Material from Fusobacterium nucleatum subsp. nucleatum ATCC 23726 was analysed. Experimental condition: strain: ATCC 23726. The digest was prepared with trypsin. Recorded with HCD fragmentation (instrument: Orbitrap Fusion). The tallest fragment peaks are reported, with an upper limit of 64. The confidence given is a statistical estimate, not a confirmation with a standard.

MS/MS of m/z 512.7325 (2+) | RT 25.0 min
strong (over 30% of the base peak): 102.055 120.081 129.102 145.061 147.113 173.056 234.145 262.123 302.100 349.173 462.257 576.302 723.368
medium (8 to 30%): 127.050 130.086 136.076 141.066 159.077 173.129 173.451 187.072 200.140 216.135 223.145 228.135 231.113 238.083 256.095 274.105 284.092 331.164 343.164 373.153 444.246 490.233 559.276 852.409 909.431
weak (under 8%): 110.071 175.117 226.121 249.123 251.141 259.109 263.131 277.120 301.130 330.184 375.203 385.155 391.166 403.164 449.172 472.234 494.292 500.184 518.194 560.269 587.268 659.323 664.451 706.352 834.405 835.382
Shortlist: {"N(+0.98)GEFNIDSK": "near certain, 99%"}
Mods: deamidation on N1
Formula: C43H65N11O18
Monoisotopic mass: 1023.4509 Da
Matched intensity: 77%
Bonds covered: 8 of 8
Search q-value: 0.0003
Protein's organism: Fusobacterium nucleatum
Observed mass: 1023.450 Da
Residues whose order the peaks leave open: none
Identified fragments:
ion	m/z
y(1)	147.11
y(2)	234.15
y(3)	349.17
y(4)	462.26
y(5)	576.30
y(6)	723.37
y(7)	852.41
y(8)	909.43
b(2)	173.06
b(3)	302.10
b(4)	449.17
y(1)-H2O	129.10
y(1)-NH3	130.09
y(2)-H2O	216.14
y(3)-H2O	331.16
y(4)-H2O	444.25
y(5)-NH3	559.28
y(7)-H2O	834.41
y(7)-NH3	835.38
b(3)-H2O	284.09
a(2)	145.06
a(3)	274.11
int GE-CO	159.08
int GE	187.07
int NI-CO	200.14
int NI	228.14
int EF-CO	249.12
int EF-H2O	259.11
int EF	277.12
int NID	343.16
int FNI	375.20
int FNID	490.23
immonium E	102.06
immonium F	120.08